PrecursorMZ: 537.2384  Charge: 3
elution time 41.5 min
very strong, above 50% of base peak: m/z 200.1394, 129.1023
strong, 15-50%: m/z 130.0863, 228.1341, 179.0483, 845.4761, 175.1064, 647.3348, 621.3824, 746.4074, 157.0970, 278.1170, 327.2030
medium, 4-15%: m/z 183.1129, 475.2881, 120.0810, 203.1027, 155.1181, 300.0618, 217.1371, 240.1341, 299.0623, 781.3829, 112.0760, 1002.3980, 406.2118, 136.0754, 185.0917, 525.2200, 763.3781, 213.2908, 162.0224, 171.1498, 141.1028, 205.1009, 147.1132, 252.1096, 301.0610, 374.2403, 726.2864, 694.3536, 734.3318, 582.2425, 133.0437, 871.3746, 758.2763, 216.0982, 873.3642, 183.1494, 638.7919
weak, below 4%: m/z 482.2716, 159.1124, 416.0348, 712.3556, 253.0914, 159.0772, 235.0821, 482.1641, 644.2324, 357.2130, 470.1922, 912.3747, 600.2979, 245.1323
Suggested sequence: TTMINHDDFQ(deam)KVC(cam) (fairly confident)
Mods: deamidation on Q10 and carbamidomethylation on C13
Calculated mass: 1608.6912 Da
Error: +1.3 ppm
Matched intensity: 18%
Cleavages seen: 7 of 12
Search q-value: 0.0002
Species: Dreissena polymorpha
Observed mass: 1608.693 Da
Order not shown by the fragments: M3-I4, D7-Q10
Peak annotations: 120.0810 = F immonium, 133.0437 = C(cam) immonium, 175.1064 = a2+, 179.0483 = y1+, 185.0917 = b2-H2O+, 203.1027 = b2+, 278.1170 = y2+, 406.2118 = y3+, 525.2200 = y8++, 582.2425 = y9++, 912.3747 = y7+

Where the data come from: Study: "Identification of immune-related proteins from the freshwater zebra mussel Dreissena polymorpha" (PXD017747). In terms of species, the sample is from Dreissena polymorpha. The proteins underwent trypsin digestion. Spectrometer: Q Exactive HF.